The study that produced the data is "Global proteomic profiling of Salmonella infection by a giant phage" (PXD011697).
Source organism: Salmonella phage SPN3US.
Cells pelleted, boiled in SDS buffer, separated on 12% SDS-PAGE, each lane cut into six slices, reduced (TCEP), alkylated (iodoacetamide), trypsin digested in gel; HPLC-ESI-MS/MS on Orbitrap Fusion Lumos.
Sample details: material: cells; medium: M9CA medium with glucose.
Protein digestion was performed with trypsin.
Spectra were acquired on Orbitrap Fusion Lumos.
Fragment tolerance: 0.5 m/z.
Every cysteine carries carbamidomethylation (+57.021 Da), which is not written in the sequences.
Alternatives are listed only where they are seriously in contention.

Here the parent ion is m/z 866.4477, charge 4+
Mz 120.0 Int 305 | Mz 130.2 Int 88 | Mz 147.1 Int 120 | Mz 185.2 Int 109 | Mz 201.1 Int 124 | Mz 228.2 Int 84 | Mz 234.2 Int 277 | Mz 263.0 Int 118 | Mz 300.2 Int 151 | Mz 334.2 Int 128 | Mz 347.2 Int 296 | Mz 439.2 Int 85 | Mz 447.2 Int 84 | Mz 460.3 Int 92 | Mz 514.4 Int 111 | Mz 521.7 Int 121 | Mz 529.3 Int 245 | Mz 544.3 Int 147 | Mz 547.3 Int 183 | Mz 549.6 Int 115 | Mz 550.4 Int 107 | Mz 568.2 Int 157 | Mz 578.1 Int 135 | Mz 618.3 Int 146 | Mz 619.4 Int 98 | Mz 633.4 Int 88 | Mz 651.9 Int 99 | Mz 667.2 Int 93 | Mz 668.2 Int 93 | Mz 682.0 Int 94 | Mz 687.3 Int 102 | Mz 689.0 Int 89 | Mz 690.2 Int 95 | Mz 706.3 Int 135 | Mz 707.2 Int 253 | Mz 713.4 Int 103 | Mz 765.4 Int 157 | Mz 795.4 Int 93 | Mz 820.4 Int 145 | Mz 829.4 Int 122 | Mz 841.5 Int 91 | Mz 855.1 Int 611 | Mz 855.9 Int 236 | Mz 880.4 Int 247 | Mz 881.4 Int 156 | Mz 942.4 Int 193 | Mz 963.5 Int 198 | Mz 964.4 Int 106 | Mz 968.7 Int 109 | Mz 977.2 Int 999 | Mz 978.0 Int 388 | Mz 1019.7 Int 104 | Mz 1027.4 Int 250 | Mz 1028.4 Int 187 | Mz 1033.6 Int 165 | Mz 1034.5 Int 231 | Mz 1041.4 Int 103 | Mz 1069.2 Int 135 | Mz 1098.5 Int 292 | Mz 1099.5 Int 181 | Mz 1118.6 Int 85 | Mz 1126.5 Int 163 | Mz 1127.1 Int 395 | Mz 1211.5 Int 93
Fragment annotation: 120.0 is imm. F | 147.1 is y1 | 234.2 is b4^2 or y2 | 334.2 is b6^2 | 347.2 is y3 | 460.3 is y4 | 514.4 is y9^2 | 529.3 is y5-H2O | 547.3 is y5 | 568.2 is b5 | 618.3 is y6 | 667.2 is b6 | 706.3 is b12^2 | 765.4 is y7 | 795.4 is b7 | 829.4 is y15^2 | 855.1 is b15^2 | 880.4 is y8 | 881.4 is y8 M+1 | 942.4 is b8 | 977.2 is b17^2 | 1027.4 is y9 | 1028.4 is y9 M+1 | 1033.6 is b18^2 | 1041.4 is b9 | 1069.2 is b19^2 | 1098.5 is y10 | 1099.5 is y10 M+1 | 1126.5 is b20^2 | 1211.5 is y11 or y22^2
Best match: VDDHTVQFVLTRPEAPFLADLAM[+15.9949]DFASILSK
Conf.: very high, 99%
Competing matches: n/a
Modified residues: oxidation on M23 | Theoretical neutral mass: 3461.7541 Da | Backbone bonds with an ion: 21 of 30